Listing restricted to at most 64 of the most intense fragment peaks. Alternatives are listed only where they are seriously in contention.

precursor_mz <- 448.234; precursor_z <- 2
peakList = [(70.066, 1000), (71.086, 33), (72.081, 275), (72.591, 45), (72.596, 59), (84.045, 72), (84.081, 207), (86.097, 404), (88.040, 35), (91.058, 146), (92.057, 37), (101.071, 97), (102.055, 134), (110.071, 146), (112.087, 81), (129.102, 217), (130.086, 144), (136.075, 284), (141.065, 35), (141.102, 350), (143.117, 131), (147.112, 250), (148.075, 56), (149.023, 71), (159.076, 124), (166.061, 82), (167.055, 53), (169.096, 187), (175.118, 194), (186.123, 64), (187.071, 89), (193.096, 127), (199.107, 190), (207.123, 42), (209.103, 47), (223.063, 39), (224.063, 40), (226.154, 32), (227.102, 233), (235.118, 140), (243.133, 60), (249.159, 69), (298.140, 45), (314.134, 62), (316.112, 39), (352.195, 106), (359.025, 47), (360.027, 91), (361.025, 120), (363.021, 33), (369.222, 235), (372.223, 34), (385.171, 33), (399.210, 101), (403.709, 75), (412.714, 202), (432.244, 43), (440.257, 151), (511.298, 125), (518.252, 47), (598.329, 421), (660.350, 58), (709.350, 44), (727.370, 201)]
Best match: APESAAPPR
Estimated probability: 0.99
Chemical formula: C38H62N12O13
Cleavages seen: 7 of 8
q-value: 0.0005
Source protein: Acetyl-coenzyme A carboxylase carboxyl transferase subunit beta (accD, A0A0K2GA92)
Protein's organism: Nitrospira moscoviensis
Ions assigned:
- 70.066: imm. P
- 84.045: imm. E-18
- 102.055: imm. E
- 112.087: imm. R-17
- 141.102: a2
- 169.096: b2
- 175.118: y1
- 298.140: b3
- 314.134: internal-PES
- 352.195: y3-17
- 369.222: y3
- 385.171: b4
- 403.709: y8-18^2
- 412.714: y8^2
- 440.257: y4
- 511.298: y5
- 598.329: y6
- 727.370: y7

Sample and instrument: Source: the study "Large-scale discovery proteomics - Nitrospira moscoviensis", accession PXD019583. Source organism: Nitrospira moscoviensis. Sample details: run type: fraction series; strain: M-1; genome: NZ_CP011801.1; material: cells; medium: NOB mineral salts medium with nitrite; setting: membrane bioreactor, steady state; extract: soluble protein fraction, high pH reversed-phase fractionated; fraction: high pH fraction 1. The protein sample was treated with trypsin for digestion. Instrument | Q Exactive.